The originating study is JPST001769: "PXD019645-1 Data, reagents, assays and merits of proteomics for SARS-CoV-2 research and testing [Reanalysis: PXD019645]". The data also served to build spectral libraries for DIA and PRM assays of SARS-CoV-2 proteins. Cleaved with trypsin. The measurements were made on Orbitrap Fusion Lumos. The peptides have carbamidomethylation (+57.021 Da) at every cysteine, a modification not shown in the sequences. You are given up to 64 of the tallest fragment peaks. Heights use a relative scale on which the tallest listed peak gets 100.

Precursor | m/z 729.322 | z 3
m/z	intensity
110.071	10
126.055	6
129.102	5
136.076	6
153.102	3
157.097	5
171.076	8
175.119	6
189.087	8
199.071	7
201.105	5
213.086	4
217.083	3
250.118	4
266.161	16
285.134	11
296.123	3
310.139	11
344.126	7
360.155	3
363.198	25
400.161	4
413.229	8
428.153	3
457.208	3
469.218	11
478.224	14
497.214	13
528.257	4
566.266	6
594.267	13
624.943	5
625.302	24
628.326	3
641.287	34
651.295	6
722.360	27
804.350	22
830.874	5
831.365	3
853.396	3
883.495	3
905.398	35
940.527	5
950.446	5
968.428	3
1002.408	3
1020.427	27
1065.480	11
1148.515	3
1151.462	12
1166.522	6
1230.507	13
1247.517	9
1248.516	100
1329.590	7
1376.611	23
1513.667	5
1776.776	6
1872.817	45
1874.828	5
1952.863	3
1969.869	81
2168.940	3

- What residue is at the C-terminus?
  Arginine, written R.

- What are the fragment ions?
  110.071 -> H immonium | 136.076 -> Y immonium | 175.119 -> y1 | 189.087 -> a2 | 199.071 -> b2-18 | 213.086 -> int(PD) | 217.083 -> b2 | 266.161 -> int(HK) | 285.134 -> int(FH) | 296.123 -> b3-18 | 310.139 -> int(PPD) | 344.126 -> int(PMD) | 360.155 -> int(PDF) | 363.198 -> y3 | 400.161 -> int(DFH) | 413.229 -> int(FHK) | 457.208 -> int(PPDF) | 478.224 -> y4 | 497.214 -> int(PDFH) | 528.257 -> int(DFHK) | 594.267 -> int(PPDFH) | 624.943 -> y15^3+ | 641.287 -> y5 | 722.360 -> int(PPDFHK) | 804.350 -> y6 | 830.874 -> y13^2+ | 905.398 -> y7 | 1002.408 -> y8-18 | 1020.427 -> y8 | 1148.515 -> b10-18 | 1151.462 -> y9 | 1166.522 -> b10 | 1230.507 -> y10-18 | 1248.516 -> y10 | 1376.611 -> y11 | 1513.667 -> y12 | 1872.817 -> y15 | 1969.869 -> y16

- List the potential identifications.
  ESPPDFHKPMDTYYDSTR 99%